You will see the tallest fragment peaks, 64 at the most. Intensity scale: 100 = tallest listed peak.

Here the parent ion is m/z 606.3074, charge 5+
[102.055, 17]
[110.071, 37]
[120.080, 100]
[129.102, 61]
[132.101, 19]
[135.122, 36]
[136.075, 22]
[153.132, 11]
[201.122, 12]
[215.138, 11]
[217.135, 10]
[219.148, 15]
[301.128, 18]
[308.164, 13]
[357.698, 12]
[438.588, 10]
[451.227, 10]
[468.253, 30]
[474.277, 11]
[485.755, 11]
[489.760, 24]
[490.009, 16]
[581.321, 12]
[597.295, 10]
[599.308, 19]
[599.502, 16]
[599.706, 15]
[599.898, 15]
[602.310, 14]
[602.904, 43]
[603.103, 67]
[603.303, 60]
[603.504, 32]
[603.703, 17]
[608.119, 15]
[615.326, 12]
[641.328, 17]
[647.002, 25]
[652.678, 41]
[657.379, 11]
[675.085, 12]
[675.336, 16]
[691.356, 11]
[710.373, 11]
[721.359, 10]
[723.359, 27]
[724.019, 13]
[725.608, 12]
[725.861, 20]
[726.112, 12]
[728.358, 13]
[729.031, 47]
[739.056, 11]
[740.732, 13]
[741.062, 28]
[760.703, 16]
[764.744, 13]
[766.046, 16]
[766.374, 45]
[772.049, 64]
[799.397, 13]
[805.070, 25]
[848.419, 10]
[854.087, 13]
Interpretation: KTTHFVEGGDAGNREDQINRLIRRMN, 0.60
Neutral mass: 3026.501 Da
Ions assigned:
immonium E	102.055
immonium H	110.071
immonium F	120.080
b(5)++	308.164
b(6)++	357.698
y(10)+++	438.588
b(4)-NH3	451.227
b(4)	468.253
precursor-NH3^5	602.904
precursor-NH3^5 isotope	603.103
precursor-NH3^5 2nd isotope	603.303
precursor-NH3^5 3rd isotope	603.504
b(5)	615.326
y(16)+++	652.678
y(10)++	657.379
y(19)+++	729.031
y(20)+++	772.049
y(21)+++	805.070
y(22)+++	854.087

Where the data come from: Organism of origin: Homo sapiens. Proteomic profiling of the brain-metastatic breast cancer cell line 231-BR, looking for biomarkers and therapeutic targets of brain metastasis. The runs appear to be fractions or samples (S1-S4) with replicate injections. These are HCD spectra.